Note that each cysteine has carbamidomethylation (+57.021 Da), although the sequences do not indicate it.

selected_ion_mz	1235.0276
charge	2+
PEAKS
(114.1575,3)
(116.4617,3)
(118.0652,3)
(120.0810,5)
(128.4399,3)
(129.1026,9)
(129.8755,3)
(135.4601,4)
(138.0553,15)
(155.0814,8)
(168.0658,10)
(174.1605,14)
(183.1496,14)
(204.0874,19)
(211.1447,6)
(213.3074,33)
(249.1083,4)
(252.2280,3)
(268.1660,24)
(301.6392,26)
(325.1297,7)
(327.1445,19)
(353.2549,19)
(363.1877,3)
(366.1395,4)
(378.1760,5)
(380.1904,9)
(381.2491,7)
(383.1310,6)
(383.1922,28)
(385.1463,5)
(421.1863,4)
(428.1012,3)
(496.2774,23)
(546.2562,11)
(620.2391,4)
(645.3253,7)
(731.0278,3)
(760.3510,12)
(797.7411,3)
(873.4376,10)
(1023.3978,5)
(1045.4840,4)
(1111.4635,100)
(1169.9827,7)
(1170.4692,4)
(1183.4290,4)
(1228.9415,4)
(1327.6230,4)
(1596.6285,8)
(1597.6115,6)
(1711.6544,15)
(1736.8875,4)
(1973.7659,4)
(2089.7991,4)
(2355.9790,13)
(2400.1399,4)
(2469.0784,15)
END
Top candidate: LPGIDYVN[+0.9840]GDLQCHSFDSSNTE (0.99)
Modified residues: deamidation on N8; Monoisotopic mass: 2468.0438 Da; Precursor mass error: -1.3 ppm; Bond coverage: 11 of 21; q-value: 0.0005
Annotation:
120.08 F immonium
183.15 a2
211.14 b2
249.11 y2
268.17 b3
353.25 a4
381.25 b4
383.19 int(PGID)
496.28 b5
546.26 int(PGIDY)
645.33 int(PGIDYV)
873.44 b8
1023.40 y9
1045.48 b10
1169.98 y21-NH3++
1183.43 y10
1596.63 y14
1711.65 y15
2355.98 y21

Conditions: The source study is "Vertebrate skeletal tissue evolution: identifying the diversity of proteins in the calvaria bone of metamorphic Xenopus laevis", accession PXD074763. Material from Xenopus laevis was analysed. The study characterises the protein composition of calvaria (frontoparietal) bone from metamorphic Xenopus laevis tadpoles, to compare variation between sister proteins produced by gene duplication. Bone matrix proteins were extracted sequentially with guanidine (E1) and then EDTA (E2) and analysed by shotgun proteomics. Conditions of this sample: material: calvaria bone (frontoparietal); time: stage NF60 (metamorphic tadpole). The enzyme used for digestion was trypsin. The instrument in this experiment was Q Exactive HF-X. Processing: isotope clusters collapsed and converted to charge 1; other peaks left as measured.